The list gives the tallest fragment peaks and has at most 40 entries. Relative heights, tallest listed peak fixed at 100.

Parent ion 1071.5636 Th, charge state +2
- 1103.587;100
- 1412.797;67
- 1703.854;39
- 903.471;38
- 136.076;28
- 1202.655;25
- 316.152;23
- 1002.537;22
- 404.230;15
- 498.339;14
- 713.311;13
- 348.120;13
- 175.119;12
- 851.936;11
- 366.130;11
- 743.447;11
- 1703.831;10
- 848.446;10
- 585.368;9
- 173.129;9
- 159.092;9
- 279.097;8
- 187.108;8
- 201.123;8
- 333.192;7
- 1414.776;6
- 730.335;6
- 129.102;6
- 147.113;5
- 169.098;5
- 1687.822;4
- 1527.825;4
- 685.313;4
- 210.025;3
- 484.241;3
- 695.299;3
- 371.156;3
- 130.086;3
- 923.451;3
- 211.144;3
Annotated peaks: 175.119 y1 +R | 498.339 y4 +PII | 585.368 y5 +S | 743.447 y7 +SA | 903.471 y8 +C[Carbamidomethyl] | 1002.537 y9 +V | 1103.587 y10 +T | 1202.655 y11 +V | 1412.797 y13 +PL | 201.123 b2 +SI | 316.152 b3 +D | 730.335 b7 | 484.241 b5-H2O | 713.311 b7-NH3 | 923.451 b9-NH3 | 173.129 a2 | 169.098 int VS-H2O | 187.108 int VS | 211.144 int PL
Peptide: SIDVSNNPLVTVC[Carbamidomethyl]SASPIIR
Confidence: high, 99%
Mods: carbamidomethylation on C13; Elemental formula: C91H156N26O31S; Error: -1.1 ppm; Protein: Paraflagellar rod component (Tb08.30K1.530, Q57TU7); Position in protein: 110-129

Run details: Sample: Trypanosoma brucei. Recorded for this sample: material: cells; time: bloodstream form. Proteins were subjected to digestion with trypsin. Acquisition was done on Q Exactive. These are deconvoluted peaks, so an ion of higher charge, the precursor included, can appear at its 1+ m/z.